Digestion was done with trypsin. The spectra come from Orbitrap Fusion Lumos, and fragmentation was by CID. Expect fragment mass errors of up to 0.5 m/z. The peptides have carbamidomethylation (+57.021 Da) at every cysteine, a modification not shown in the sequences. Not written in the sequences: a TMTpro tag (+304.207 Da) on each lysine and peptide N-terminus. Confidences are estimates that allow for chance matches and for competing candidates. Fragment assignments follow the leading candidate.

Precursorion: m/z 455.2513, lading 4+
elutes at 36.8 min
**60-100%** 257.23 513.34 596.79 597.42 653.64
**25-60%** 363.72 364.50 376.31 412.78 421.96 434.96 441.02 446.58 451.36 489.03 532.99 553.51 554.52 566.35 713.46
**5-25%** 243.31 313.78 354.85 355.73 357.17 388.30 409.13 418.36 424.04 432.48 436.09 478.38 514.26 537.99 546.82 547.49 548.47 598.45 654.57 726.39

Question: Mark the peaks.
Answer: y1 +K at 451.36 | y2 +D at 566.35 | y3 +C at 726.39 | y4++ +H at 432.48 | y5++ +L at 489.03 | y6++ +E at 553.51 | y7++ +S at 596.79 | y8++ +L at 653.64 | b1 +A at 376.31 | b2 +H at 513.34 | b2++ at 257.23 | b3++ +L at 313.78 | b4 +S at 713.46 | b4++ at 357.17 | b5++ +E at 421.96 | b6++ +L at 478.38 | b7++ +H at 546.82 | b7-H2O++ at 537.99 | b2 iso1 at 514.26

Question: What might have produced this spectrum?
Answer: AHLSELHCDK
Assignment confidence: very strong, 99%

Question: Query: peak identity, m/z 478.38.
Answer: m/z: 478.38 | Ion: b6++ | Description: the first 6 residues (AHLSEL), charge 2+